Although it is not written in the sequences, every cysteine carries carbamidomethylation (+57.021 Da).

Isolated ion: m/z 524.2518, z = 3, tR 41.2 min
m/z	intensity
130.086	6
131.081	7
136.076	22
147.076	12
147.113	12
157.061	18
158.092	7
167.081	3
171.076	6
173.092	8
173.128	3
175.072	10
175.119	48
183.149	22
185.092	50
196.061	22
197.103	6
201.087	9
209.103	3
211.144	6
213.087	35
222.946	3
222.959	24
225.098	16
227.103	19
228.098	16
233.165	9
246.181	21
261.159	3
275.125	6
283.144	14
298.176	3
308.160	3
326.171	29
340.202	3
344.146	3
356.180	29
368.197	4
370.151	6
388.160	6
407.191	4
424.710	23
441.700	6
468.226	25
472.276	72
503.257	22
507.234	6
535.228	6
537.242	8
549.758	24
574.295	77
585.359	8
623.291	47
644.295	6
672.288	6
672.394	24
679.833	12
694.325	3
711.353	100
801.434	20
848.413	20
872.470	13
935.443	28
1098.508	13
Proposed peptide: DPIFYSHHANVDR
P(correct): 99%
Modified residues: none; Formula: C70H99N21O21; Monoisotopic mass: 1569.7324 Da; Error: +0.7 ppm; Intensity explained: 64%; Backbone bonds with an ion: 9 of 12; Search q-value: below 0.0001; Protein: Tyrosinase copper-binding domain-containing protein (KK1_039853, A0A151R8K1); Protein positions: 378-390; Observed mass: 1569.734 Da
Matched peaks:
130.086	6	?
131.081	7	?
136.076	22	imm Y
147.076	12	?
147.113	12	?
157.061	18	?
158.092	7	y1-NH3
167.081	3	?
171.076	6	?
173.092	8	?
173.128	3	?
175.072	10	?
175.119	48	y1
183.149	22	int. PI-CO
185.092	50	a2
196.061	22	?
197.103	6	int. SH-CO
201.087	9	?
209.103	3	int. HA
211.144	6	int. PI
213.087	35	b2
222.946	3	?
222.959	24	?
225.098	16	int. SH
227.103	19	?
228.098	16	?
233.165	9	int. IF-CO
246.181	21	?
261.159	3	int. IF
275.125	6	int. HH
283.144	14	?
298.176	3	a3
308.160	3	b3-H2O
326.171	29	b3
340.202	3	?
344.146	3	?
356.180	29	y6(2+)
368.197	4	?
370.151	6	int. YSH-H2O
388.160	6	int. YSH
407.191	4	?
424.710	23	y7(2+)
441.700	6	?
468.226	25	y8(2+)
472.276	72	?
503.257	22	y4
507.234	6	?
535.228	6	int. FYSH
537.242	8	?
549.758	24	y9(2+)
574.295	77	y5
585.359	8	?
623.291	47	y10(2+)
644.295	6	?
672.288	6	?
672.394	24	?
679.833	12	y11(2+)
694.325	3	y6-NH3
711.353	100	y6
801.434	20	?
848.413	20	y7
872.470	13	?
935.443	28	y8
1098.508	13	y9

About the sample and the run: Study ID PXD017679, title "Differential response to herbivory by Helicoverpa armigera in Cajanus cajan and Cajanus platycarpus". Species of origin: Cajanus cajan. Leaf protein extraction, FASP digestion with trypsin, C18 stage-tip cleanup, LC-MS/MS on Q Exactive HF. Sample conditions: material: leaf. Digestion enzyme: trypsin. Data were collected on Q Exactive HF.